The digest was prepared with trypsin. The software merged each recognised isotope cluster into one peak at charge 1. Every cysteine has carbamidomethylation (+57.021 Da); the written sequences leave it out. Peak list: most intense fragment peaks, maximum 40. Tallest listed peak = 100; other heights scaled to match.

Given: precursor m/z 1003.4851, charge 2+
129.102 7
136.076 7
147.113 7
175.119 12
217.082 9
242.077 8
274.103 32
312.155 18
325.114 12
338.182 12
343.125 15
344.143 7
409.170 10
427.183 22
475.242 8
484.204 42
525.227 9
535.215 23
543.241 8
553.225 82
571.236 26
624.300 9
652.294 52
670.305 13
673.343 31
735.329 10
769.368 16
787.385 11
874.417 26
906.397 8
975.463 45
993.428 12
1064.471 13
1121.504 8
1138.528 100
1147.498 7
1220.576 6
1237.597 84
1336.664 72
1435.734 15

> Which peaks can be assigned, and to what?
y1 +R = 175.119, y2 +Y = 338.182, y3 +H = 475.242, y5 +PT = 673.343, y6 +N = 787.385, y7 +S = 874.417, y8 +T = 975.463, y9 +Y = 1138.528, y10 +V = 1237.597, y11 +V = 1336.664, y12 +V = 1435.734, b3 +(pyro)-QVT = 312.155, b4 +D = 427.183, b5 +G = 484.204, b6 +S = 571.236, b7 +V = 670.305, b8 +V = 769.368, y9-NH3 = 1121.504, y10-NH3 = 1220.576, b4-H2O = 409.170, b6-H2O = 553.225, b7-H2O = 652.294, a6 = 543.241, int TD = 217.082, int TDG = 274.103, Y immonium = 136.076

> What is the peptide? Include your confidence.
(pyro)-QVTDGSVVVYTSNPTHYR 0.99

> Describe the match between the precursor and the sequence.
We calculate m/z 1003.4843, so the error is +0.8 ppm.

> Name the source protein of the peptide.
SFRICE_011490 (SFRICE_011490, A0A2H1VYC3, Spodoptera frugiperda), residues 993 to 1010; the same sequence is also encoded elsewhere (other genes: 1).

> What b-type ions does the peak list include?
b3, b4, b5, b6, b7 and b8.